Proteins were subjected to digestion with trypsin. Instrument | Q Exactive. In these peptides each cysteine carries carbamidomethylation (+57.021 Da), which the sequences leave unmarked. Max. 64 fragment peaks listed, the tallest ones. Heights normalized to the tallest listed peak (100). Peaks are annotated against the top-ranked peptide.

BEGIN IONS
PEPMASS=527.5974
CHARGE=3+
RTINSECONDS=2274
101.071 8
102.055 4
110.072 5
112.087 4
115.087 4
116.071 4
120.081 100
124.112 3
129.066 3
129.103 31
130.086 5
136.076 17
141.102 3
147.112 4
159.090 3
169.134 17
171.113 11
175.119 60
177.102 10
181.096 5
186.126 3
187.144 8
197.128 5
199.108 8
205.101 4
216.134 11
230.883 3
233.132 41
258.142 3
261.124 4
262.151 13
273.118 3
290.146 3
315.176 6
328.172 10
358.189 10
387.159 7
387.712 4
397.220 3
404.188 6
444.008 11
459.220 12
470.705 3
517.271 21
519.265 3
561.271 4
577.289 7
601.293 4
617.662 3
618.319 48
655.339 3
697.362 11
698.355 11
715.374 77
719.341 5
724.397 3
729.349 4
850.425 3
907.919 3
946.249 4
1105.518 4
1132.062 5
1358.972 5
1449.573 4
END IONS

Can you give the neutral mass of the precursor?
The value is 1579.770 Da, the product of (m/z − 1.00728) and 3.

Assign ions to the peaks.
175.119 -> y1 +R, 290.146 -> y2 +D, 404.188 -> y3 +N, 517.271 -> y4 +I, 618.319 -> y5 +T, 715.374 -> y6 +P, 358.189 -> y6++, 1105.518 -> y9 +QDF, 261.124 -> b2 +M(ox)I, 719.341 -> b6, 273.118 -> y2-NH3, 387.159 -> y3-NH3, 601.293 -> y5-NH3, 697.362 -> y6-H2O, 698.355 -> y6-NH3, 197.128 -> b2-CH4SO, 459.220 -> b4-NH3, 655.339 -> b6-CH4SO, 233.132 -> a2, 171.113 -> int. PT-CO, 181.096 -> int. PT-H2O, 199.108 -> int. PT, 216.134 -> int. SK, 101.071 -> immonium Q, 112.087 -> immonium R-NH3, 120.081 -> immonium F

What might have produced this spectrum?
M(ox)ISKQDFPTINDR
Estimated confidence: 0.99

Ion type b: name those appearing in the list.
b2 and b6.

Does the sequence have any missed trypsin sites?
No cut occurred after K4, so the count is 1.

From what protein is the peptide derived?
Chemotaxis protein CheY (cheY, A0A0B7GSC5, Treponema phagedenis), residues 1 to 13.

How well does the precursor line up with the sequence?
The calculated m/z comes out at 527.5961, for an error of +2.5 ppm.